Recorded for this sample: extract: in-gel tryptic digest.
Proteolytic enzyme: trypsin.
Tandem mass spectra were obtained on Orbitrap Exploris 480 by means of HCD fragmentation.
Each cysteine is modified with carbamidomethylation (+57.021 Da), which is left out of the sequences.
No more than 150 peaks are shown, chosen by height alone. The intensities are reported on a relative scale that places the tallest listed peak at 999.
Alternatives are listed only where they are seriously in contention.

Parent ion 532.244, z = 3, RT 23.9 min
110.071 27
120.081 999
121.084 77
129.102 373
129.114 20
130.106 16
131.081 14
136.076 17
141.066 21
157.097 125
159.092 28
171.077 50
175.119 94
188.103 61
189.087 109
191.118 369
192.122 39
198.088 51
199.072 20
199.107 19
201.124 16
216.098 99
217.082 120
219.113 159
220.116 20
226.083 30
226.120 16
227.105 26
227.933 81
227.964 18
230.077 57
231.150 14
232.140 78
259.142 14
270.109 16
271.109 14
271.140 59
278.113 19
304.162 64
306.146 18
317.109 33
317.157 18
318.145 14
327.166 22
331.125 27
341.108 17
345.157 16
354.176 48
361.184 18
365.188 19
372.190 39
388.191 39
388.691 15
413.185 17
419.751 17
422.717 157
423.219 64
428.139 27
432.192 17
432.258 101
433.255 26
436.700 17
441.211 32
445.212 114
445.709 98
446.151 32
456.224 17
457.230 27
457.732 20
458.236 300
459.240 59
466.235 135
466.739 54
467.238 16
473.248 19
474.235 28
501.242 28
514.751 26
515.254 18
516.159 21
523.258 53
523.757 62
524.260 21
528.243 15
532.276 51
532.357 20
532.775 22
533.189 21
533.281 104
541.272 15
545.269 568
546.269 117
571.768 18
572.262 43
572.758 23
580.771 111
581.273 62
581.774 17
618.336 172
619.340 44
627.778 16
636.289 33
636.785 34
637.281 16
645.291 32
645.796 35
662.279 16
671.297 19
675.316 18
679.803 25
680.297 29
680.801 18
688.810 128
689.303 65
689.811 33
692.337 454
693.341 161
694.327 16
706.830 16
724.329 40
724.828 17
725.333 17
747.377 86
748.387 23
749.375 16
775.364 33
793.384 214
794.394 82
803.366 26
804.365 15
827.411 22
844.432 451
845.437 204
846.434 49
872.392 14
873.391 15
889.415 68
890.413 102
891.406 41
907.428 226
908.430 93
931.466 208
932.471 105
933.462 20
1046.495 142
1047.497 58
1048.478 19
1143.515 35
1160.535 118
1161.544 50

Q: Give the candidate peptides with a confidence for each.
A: FASENDSPEWKER
Reliability: 99%
Other candidates: none

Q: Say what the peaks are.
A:
120.081 → imm. F
121.084 → imm. F isotope
129.114 → imm. R
159.092 → imm. W
175.119 → y1
189.087 → internal SE-CO
191.118 → a2
192.122 → a2 isotope
199.072 → internal SE-H2O
217.082 → internal SE
219.113 → b2
220.116 → b2 isotope
230.077 → internal ND
304.162 → y2
306.146 → b3
317.109 → internal NDS
331.125 → internal SEN
365.188 → y5-H2O(2+)
413.185 → internal PEW
422.717 → y6(2+)
423.219 → y6(2+) isotope
432.258 → y3
446.151 → internal SEND
457.230 → y7-H2O(2+)
457.732 → y7-H2O(2+) isotope
466.235 → y7(2+)
466.739 → y7(2+) isotope
467.238 → y7(2+) 2nd isotope
514.751 → y8-H2O(2+)
515.254 → y8-H2O(2+) isotope
571.768 → y9-H2O(2+)
572.262 → y9-NH3(2+)
572.758 → y9-NH3(2+) isotope
580.771 → y9(2+)
581.273 → y9(2+) isotope
581.774 → y9(2+) 2nd isotope
618.336 → y4
619.340 → y4 isotope
636.289 → y10-H2O(2+)
636.785 → y10-NH3(2+)
645.291 → y10(2+)
645.796 → y10(2+) isotope
679.803 → y11-H2O(2+)
680.297 → y11-NH3(2+)
680.801 → y11-NH3(2+) isotope
688.810 → y11(2+)
724.329 → y12(2+)
724.828 → y12(2+) isotope
725.333 → y12(2+) 2nd isotope
747.377 → y5
748.387 → y5 isotope
827.411 → y6-NH3
844.432 → y6
845.437 → y6 isotope
846.434 → y6 2nd isotope
931.466 → y7
932.471 → y7 isotope
1046.495 → y8
1047.497 → y8 isotope
1143.515 → y9-NH3
1160.535 → y9
1161.544 → y9 isotope
Further peaks fit a co-eluting peptide: GVNTFSPEGR [z=2] - b2 157.097, y2 232.140, b3 271.140, y3 361.184, b4 372.190, y4 458.236, y5 545.269, y6 692.337, y7 793.384, y8 907.428